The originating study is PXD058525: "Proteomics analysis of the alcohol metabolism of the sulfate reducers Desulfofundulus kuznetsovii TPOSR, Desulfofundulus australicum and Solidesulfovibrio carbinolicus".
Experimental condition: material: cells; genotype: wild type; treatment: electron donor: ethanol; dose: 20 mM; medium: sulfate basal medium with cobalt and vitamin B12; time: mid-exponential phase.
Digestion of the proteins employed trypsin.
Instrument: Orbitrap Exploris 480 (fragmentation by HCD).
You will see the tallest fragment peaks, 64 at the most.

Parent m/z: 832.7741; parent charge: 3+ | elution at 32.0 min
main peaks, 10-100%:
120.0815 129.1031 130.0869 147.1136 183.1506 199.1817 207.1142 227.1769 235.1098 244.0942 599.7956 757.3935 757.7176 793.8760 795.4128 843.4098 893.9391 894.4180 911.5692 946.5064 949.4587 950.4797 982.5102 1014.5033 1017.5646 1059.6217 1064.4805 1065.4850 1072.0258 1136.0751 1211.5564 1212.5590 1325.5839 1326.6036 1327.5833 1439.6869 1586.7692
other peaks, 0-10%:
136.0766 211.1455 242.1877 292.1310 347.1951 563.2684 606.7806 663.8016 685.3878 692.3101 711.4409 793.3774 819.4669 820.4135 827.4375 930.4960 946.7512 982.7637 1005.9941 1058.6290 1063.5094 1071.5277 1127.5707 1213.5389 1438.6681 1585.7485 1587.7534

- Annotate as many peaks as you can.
  147.11 [y1+ +K], 347.20 [y3+ +AE], 563.27 [y5+ +SE], 692.31 [y6+ +E], 820.41 [y7+ +K], 949.46 [y8+ +E], 1064.48 [y9+ +D], 1211.56 [y10+ +F], 1325.58 [y11+ +N], 1438.67 [y12+ +I], 1585.75 [y13+ +F], 793.38 [y13++], 1071.53 [y18++], 227.18 [b2+ +IL], 711.44 [b6+], 911.57 [b8+ +TV], 1058.63 [b9+ +F], 129.10 [y1-H2O+], 130.09 [y1-NH3+], 199.18 [a2+], 120.08 [Imm-F], 1065.49 [y9+ M+1], 1212.56 [y10+ M+1]

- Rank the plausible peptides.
  ILKDQLTVFINFDEKESEAEK
Estimated confidence: near certain

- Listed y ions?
  y1, y3, y5, y6, y7, y8, y9, y10, y11, y12, y13 and y18.

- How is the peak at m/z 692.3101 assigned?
  That's y6+ at m/z 692.3101, in other words the last 6 residues (ESEAEK), charge 1+.